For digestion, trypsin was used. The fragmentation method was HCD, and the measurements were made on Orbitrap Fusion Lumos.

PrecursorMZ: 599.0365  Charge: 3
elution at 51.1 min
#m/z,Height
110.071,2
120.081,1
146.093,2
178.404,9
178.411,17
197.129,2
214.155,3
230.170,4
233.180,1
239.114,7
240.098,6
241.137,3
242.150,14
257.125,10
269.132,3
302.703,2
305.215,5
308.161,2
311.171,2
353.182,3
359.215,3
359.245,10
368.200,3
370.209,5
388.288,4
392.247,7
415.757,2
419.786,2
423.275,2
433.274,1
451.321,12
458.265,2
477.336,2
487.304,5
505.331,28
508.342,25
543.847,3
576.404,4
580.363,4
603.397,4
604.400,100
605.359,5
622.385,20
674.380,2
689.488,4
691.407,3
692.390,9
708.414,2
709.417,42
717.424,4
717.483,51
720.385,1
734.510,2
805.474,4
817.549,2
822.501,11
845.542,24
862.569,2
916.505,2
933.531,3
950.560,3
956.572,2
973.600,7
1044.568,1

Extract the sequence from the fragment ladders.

The precursor has m/z 599.0365 and charge 3+, which gives a neutral mass of 1794.088 Da.

y ladder, starting at 19.018 for water plus a proton, read from the C-terminus:
y1 451.321: +432.303 = K(+304.21)
y2 508.342: +57.021 = G
y3 622.385: +114.043 = N
y4 709.417: +87.032 = S
y5 822.501: +113.084 = L/I
y6 950.560: +128.059 = Q
From the last y ion to the intact peptide (MH+): 844.53 = an unassigned stretch

From a start of one proton (1.007), the b ions read from the N-terminal end:
b1 392.247: +391.240 = S with the terminal +304.21
b2 505.331: +113.084 = L/I
b3 604.400: +99.069 = V
b4 717.483: +113.083 = L/I
b5 845.542: +128.059 = Q
b6 973.600: +128.058 = Q

(tmtpro)-SIVIQQLSNGK(tmtpro) matches; calculated mass 1794.086 Da. The masses do not tell L from I, so that choice is not read from the ladders.

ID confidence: 0.99
What each peak is: 451.321 is y1; 508.342 is y2; 622.385 is y3; 709.417 is y4; 822.501 is y5; 950.560 is y6; 392.247 is b1; 505.331 is b2; 604.400 is b3; 717.483 is b4; 845.542 is b5; 973.600 is b6; 605.359 is y3-NH3; 691.407 is y4-H2O; 692.390 is y4-NH3; 805.474 is y5-NH3; 933.531 is y6-NH3; 956.572 is b6-NH3; 477.336 is a2; 576.404 is a3; 689.488 is a4; 817.549 is a5; 214.155 is IQ-CO internal; 242.150 is IQ internal; 257.125 is QQ internal; 370.209 is IQQ internal; 305.215 is whole tag